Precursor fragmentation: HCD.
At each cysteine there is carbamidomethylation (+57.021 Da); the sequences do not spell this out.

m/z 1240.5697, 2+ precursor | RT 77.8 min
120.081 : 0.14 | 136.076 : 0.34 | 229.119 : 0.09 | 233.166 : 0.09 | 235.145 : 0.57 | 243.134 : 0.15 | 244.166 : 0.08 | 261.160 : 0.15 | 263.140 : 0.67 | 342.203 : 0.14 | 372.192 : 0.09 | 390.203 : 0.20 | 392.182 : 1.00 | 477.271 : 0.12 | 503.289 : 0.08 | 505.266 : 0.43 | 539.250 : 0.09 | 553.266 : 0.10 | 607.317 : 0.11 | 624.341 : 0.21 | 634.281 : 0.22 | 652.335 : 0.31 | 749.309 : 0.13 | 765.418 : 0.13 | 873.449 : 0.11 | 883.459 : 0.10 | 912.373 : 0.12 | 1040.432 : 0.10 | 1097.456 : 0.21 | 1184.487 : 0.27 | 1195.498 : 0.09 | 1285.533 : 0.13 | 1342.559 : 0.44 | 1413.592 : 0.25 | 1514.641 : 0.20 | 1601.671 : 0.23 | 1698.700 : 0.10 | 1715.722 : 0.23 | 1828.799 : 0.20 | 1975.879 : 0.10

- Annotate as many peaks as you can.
  immonium F: 120.081
immonium Y: 136.076
y2-H2O: 229.119
int LF-CO: 233.166
a2: 235.145
int EL: 243.134
int LF: 261.160
b2: 263.140
int VEL: 342.203
int ELF-H2O: 372.192
int ELF: 390.203
b3: 392.182
a4: 477.271
int ELFL: 503.289
b4: 505.266
a5: 624.341
y5: 634.281
b5: 652.335
y6: 749.309
b6: 765.418
y7: 912.373
y9: 1040.432
y10: 1097.456
y11: 1184.487
y12: 1285.533
y13: 1342.559
y14: 1413.592
y15: 1514.641
y16: 1601.671
y17-NH3: 1698.700
y17: 1715.722
y18: 1828.799
y19: 1975.879

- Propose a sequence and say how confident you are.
  YVELFLNSTAGTSGGAYDHSYVE
Conf.: confident, 99%

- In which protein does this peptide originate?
  Heterogeneous nuclear ribonucleoprotein H2 (HNRNPH2, P55795), residues 356 to 378.

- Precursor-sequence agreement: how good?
  Error in ppm: +2.8 (calculated m/z 1240.5663).